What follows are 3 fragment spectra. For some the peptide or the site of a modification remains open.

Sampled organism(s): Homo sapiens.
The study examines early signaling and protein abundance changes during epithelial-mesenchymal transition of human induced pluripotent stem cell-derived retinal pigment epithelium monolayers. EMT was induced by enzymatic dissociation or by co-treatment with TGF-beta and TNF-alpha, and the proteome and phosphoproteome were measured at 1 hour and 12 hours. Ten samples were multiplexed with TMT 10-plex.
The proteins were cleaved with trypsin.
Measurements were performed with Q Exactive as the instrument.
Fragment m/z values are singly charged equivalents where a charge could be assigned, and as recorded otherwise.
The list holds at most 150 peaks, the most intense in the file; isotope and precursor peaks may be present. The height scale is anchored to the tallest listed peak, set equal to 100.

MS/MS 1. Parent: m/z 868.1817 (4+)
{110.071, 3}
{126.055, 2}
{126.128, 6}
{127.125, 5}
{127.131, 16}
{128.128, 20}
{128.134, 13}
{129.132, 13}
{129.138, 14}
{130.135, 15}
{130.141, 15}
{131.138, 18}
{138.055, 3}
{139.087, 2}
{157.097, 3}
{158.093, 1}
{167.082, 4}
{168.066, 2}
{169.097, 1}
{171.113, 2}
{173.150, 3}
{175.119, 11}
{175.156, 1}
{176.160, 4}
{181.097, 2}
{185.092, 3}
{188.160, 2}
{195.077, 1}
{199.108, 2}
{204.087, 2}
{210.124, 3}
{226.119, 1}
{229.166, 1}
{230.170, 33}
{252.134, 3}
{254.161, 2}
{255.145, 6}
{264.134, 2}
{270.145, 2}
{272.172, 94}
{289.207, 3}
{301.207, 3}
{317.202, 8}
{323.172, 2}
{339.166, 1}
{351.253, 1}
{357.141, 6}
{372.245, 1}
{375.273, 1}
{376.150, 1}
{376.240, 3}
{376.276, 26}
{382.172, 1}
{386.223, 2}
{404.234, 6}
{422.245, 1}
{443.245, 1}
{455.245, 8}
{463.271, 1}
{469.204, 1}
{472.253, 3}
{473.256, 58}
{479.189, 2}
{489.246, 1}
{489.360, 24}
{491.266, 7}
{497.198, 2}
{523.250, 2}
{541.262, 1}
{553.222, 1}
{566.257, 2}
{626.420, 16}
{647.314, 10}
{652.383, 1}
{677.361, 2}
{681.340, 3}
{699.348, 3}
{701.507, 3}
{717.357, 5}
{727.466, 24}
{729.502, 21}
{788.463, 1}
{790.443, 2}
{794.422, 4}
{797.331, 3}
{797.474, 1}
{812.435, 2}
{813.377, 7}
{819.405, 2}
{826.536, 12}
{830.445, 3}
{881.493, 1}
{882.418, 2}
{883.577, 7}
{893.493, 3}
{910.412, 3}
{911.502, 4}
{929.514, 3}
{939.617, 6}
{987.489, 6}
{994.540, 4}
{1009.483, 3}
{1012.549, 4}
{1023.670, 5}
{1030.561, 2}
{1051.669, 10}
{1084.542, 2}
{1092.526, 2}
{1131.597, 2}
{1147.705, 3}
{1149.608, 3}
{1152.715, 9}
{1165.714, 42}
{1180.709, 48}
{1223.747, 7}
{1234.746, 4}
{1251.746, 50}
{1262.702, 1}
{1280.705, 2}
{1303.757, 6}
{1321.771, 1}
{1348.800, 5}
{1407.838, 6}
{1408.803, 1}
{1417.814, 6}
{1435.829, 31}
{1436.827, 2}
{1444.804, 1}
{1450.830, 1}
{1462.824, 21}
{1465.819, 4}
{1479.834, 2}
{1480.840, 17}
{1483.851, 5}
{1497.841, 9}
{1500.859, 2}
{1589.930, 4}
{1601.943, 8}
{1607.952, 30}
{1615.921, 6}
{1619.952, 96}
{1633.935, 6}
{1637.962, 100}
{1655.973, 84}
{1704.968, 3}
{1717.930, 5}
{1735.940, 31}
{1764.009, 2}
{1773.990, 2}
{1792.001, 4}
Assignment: [TMT6plex]-AAK[TMT6plex]PGPAEAPSPTASPSGDAS[Phospho]PPATAPYDPR
Confidence: favoured, 80%
Could also be: [TMT6plex]-AAK[TMT6plex]PGPAEAPSPTASPS[Phospho]GDASPPATAPYDPR (outside chance, 15%); [TMT6plex]-AAK[TMT6plex]PGPAEAPSPTAS[Phospho]PSGDASPPATAPYDPR (outside chance, 5%)
From protein: Zinc finger CCCH domain-containing protein 4 (ZC3H4, Q9UPT8)
Observed mass: 3468.698 Da
Annotated peaks under the best match:
mz,ion
126.128,tag reporter
127.125,tag reporter
127.131,tag reporter
128.128,tag reporter
128.134,tag reporter
129.132,tag reporter
129.138,tag reporter
130.135,tag reporter
130.141,tag reporter
131.138,tag reporter
158.093,y1-NH3
175.119,y1
226.119,int(GPA)
230.170,cleaved tag
252.134,int(PGP)
254.161,y2-H2O
255.145,y2-NH3
270.145,int(PTA)
272.172,y2
301.207,b1
323.172,int(PGPA)
357.141,int(PSGD)
372.245,b2
376.150,int(PYD)
523.250,int(PGPAEA)
541.262,int(PSPTAS)
647.314,y5
701.507,a3
729.502,b3
819.405,y7
883.577,b5
987.489,y9
1023.670,a7
1051.669,b7
1084.542,y10
1152.715,a8
1180.709,b8
1223.747,a9
1251.746,b9
1348.800,b10
1407.838,a11
1417.814,b11-H2O
1435.829,b11
1436.827,b11 M+1
1615.921,b13-H2O
1633.935,b13
1704.968,b14
1764.009,a15
1773.990,b15-H2O
1792.001,b15

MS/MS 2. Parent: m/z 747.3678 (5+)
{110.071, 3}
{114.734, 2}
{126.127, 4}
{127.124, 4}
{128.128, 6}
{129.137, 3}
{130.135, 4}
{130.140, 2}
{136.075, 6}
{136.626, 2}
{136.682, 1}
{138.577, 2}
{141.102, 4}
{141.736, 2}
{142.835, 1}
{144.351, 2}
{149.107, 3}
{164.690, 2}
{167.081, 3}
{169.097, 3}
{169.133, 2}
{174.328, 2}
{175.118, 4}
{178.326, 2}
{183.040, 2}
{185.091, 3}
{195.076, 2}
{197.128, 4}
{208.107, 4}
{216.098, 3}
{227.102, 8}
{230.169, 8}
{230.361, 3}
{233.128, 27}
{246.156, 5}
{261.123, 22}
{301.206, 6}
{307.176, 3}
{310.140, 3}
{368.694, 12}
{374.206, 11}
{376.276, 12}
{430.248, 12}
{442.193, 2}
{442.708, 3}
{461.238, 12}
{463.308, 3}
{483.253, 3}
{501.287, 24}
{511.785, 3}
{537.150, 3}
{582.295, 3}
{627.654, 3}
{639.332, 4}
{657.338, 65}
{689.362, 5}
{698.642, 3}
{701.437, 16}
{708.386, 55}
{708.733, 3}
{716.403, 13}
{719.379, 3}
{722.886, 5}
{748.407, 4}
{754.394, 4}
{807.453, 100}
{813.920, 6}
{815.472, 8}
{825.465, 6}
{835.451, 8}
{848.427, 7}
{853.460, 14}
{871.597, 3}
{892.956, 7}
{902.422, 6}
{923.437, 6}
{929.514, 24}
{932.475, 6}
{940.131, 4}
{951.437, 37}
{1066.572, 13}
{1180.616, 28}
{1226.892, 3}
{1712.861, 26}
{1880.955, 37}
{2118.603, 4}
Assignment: [TMT6plex]-AEASS[Phospho]PVPYLSPETNPASSTSAVNHNVNLTNVR
Confidence: favoured, 70%
Could also be: [TMT6plex]-AEAS[Phospho]SPVPYLSPETNPASSTSAVNHNVNLTNVR (outside chance, 20%)
From protein: Tight junction protein 1 (TJP1, Q07157)
Observed mass: 3731.803 Da
Annotated peaks under the best match:
mz,ion
110.071,imm(H)
126.127,tag reporter
127.124,tag reporter
128.128,tag reporter
129.137,tag reporter
130.135,tag reporter
130.140,tag reporter
136.075,imm(Y)
141.102,int(PA-CO)
167.081,int(SP-H2O)
169.097,int(PA)
169.133,int(PV-CO)
175.118,y1
185.091,int(SP)
197.128,int(PV)
216.098,int(TN)
227.102,int(PE)
230.169,cleaved tag
233.128,int(PY-CO)
261.123,int(PY)
301.206,b1
374.206,int(PYL)
430.248,b2
442.193,int(PETN)
461.238,int(PYLS)
501.287,b3
582.295,y10-NH3(2+)
627.654,y18(3+)
657.338,b5-H3PO4
716.403,y6
719.379,y13(2+)
754.394,b6-H3PO4
815.472,y7
848.427,y16-NH3(2+)
853.460,b7-H3PO4
923.437,a7
929.514,y8
932.475,y18-NH3(2+)
951.437,b7
1066.572,y9
1180.616,y10
1712.861,y16
1880.955,y18

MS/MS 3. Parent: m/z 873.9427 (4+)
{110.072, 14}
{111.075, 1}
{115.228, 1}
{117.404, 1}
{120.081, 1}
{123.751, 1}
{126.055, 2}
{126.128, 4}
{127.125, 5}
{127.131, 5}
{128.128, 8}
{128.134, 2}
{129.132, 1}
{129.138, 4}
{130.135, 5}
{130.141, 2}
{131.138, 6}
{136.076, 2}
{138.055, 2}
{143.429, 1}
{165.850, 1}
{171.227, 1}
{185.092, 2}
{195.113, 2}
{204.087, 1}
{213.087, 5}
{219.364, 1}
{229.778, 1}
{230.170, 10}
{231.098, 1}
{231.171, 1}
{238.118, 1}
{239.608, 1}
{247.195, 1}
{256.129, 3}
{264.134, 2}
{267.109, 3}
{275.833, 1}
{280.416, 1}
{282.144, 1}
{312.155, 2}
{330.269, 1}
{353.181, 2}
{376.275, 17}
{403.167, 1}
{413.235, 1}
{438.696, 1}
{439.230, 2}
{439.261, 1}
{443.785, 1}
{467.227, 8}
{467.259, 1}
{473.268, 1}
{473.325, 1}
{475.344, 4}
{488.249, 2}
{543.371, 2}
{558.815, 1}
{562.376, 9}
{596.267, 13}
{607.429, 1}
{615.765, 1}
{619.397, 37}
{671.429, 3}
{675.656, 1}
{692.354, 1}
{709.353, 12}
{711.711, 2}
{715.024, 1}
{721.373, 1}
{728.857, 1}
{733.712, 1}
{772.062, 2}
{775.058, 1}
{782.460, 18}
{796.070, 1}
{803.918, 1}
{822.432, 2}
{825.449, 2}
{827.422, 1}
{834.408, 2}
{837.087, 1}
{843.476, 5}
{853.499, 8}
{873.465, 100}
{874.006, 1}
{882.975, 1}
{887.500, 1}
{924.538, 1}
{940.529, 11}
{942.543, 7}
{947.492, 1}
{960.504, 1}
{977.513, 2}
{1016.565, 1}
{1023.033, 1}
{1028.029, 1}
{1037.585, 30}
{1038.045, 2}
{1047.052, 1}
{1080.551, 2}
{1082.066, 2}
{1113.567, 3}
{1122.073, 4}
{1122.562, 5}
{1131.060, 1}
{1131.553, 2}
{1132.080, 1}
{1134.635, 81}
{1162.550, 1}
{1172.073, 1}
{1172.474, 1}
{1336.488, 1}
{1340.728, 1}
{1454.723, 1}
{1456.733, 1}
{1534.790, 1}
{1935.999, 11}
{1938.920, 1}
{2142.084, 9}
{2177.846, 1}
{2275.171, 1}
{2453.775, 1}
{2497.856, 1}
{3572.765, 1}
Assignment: [Acetyl]-STVHEILC[Carbamidomethyl]K[TMT6plex]LS[Phospho]LEGDHSTPPSAYGSVK[TMT6plex]
Confidence: uncertain, 55%
Could also be: [Acetyl]-STVHEILC[Carbamidomethyl]K[TMT6plex]LSLEGDHS[Phospho]TPPSAYGSVK[TMT6plex] (outside chance, 30%); [Acetyl]-STVHEILC[Carbamidomethyl]K[TMT6plex]LSLEGDHST[Phospho]PPSAYGSVK[TMT6plex] (outside chance, 10%)
Observed mass: 3491.742 Da
Annotated peaks under the best match:
mz,ion
110.072,imm(H)
111.075,imm(H) M+1
126.128,tag reporter
127.125,tag reporter
127.131,tag reporter
128.128,tag reporter
128.134,tag reporter
129.132,tag reporter
129.138,tag reporter
130.135,tag reporter
130.141,tag reporter
131.138,tag reporter
136.076,imm(Y)
185.092,int(PS)
195.113,int(PP)
213.087,b2-H2O
230.170,cleaved tag
231.098,b2
231.171,cleaved tag M+1
238.118,int(PSA-H2O)
256.129,int(PSA)
264.134,int(PPS-H2O)
267.109,int(HE)
282.144,int(PPS)
312.155,b3-H2O
353.181,int(PPSA)
376.275,y1
439.230,a4
467.227,b4
475.344,y2
558.815,y9-H2O(2+)
562.376,y3
596.267,b5
619.397,y4
709.353,b6
782.460,y5
822.432,b7
853.499,y6
940.529,y7
1037.585,y8
1080.551,b17-H3PO4(2+)
1134.635,y9
1935.999,b15-H3PO4